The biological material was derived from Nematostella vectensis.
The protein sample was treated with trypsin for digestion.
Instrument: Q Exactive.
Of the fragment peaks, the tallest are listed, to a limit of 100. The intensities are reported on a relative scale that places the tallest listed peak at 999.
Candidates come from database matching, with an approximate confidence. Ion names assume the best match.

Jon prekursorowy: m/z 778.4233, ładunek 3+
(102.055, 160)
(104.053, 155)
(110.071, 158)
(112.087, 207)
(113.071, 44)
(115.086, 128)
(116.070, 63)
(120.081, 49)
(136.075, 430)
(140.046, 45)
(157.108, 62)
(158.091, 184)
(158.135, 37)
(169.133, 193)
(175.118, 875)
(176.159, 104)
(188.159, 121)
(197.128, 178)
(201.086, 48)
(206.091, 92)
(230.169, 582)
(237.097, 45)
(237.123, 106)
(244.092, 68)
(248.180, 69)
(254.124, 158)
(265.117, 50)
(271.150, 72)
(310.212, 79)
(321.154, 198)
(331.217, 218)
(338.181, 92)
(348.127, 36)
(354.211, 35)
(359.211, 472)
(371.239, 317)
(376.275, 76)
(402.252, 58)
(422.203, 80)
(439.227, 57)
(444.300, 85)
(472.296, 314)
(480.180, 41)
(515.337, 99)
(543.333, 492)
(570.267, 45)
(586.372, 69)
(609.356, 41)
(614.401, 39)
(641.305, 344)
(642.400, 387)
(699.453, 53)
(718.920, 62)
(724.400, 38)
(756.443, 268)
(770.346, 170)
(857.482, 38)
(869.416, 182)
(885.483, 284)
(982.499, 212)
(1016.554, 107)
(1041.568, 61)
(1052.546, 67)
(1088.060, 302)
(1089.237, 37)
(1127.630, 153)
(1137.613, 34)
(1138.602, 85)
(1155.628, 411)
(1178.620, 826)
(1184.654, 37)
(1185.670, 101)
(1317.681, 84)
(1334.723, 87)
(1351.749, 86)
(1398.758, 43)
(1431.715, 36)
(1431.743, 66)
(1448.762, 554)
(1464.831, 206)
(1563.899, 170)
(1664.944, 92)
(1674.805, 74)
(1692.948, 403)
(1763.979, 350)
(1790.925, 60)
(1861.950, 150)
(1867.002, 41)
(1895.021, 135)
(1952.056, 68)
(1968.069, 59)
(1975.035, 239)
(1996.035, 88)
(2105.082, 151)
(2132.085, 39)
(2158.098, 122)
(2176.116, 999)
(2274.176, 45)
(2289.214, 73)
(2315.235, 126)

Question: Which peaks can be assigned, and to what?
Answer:
175.118 → y1
1178.620 → y10
230.169 → intact tag
1448.762 → y12
543.333 → b3
359.211 → b1
136.075 → immonium Y
1155.628 → b8
1692.948 → b13
642.400 → b4
1763.979 → b14
641.305 → y5
472.296 → b2
885.483 → b6
756.443 → b5
1975.035 → y17
331.217 → a1
982.499 → y8
112.087 → immonium R-NH3
1464.831 → b11
321.154 → y5++
169.133 → PV-CO internal
158.091 → y1-NH3
869.416 → y7
197.128 → PV internal
770.346 → y6
1563.899 → b12
102.055 → immonium E
104.053 → immonium M
1127.630 → a8
1861.950 → y16
1895.021 → b15
237.123 → TY-CO internal
515.337 → a3
338.181 → y2
1664.944 → a13
1334.723 → y11
1351.749 → b10
444.300 → a2
1138.602 → b8-NH3
422.203 → y3-NH3
310.212 → PVL internal
271.150 → NR internal
244.092 → NE internal
1431.743 → y12-NH3
157.108 → y1-H2O
1790.925 → y15
439.227 → y3
265.117 → TY internal
201.086 → EA internal
570.267 → y4
609.356 → PVLVEA internal
614.401 → a4
724.400 → b11-NH3++
1137.613 → b8-H2O

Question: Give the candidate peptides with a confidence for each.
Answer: {"[TMT6plex]-EIAVNENRPVLVEAMTYR": "very high, 99%"}

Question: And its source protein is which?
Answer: 2-oxoisovalerate dehydrogenase subunit alpha (NEMVEDRAFT_v1g183894, A7RZV6), residues 313 to 330.

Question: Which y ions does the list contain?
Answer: y1, y2, y3, y4, y5, y6, y7, y8, y10, y11, y12, y15, y16 and y17.

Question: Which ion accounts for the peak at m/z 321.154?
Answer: The m/z 321.154 peak is y5++, meaning the last 5 residues (AMTYR), charge 2+.

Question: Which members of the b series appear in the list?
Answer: b1, b2, b3, b4, b5, b6, b8, b10, b11, b12, b13, b14 and b15.